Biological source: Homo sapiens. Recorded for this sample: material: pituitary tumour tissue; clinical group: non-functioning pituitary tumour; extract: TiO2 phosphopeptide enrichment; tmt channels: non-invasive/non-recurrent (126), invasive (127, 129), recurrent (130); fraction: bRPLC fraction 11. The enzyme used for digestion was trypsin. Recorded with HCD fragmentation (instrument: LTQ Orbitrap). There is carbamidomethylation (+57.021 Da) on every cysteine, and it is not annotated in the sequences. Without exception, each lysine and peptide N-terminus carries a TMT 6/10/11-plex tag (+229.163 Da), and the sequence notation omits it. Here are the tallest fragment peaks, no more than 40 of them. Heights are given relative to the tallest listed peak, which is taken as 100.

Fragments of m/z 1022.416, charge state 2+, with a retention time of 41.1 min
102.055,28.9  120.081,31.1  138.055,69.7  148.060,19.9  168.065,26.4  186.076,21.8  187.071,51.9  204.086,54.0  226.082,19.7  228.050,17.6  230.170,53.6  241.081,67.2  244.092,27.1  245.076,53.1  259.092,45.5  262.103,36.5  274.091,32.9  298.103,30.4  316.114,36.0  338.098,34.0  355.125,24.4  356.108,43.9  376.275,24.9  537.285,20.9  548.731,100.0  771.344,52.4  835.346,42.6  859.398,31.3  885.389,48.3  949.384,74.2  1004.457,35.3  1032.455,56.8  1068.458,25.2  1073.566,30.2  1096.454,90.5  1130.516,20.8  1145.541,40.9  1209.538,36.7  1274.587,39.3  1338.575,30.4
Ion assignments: y1 +E 148.060; y2 +N 262.103; b5 835.346; b6 +N 949.384; b7 +F 1096.454; b8 +L 1209.538; b9 +E 1338.575; y2-H2O 244.092; y2-NH3 245.076; b5-CH4SO 771.344; b6-CH4SO 885.389; b7-CH4SO 1032.455; b8-CH4SO 1145.541; b9-CH4SO 1274.587; a7 1068.458; int(EGE-H2O) 298.103; int(EGE) 316.114; immonium E 102.055; immonium F 120.081; intact tag 230.170
Peptide call: DNM(+15.99)NDNFLEGEEENE (0.99)
Modifications: oxidation on M3
Elemental formula: C79[13C]4H123N20[15N]O37S
Bonds covered: 7 of 14
Protein match: Secretogranin-1 (CHGB, P05060)
Organism: Homo sapiens
Measured neutral mass: 2042.817 Da
Cleavage: one end was not made by the enzyme
Stretches of unproven order: D1-D5, G10-E13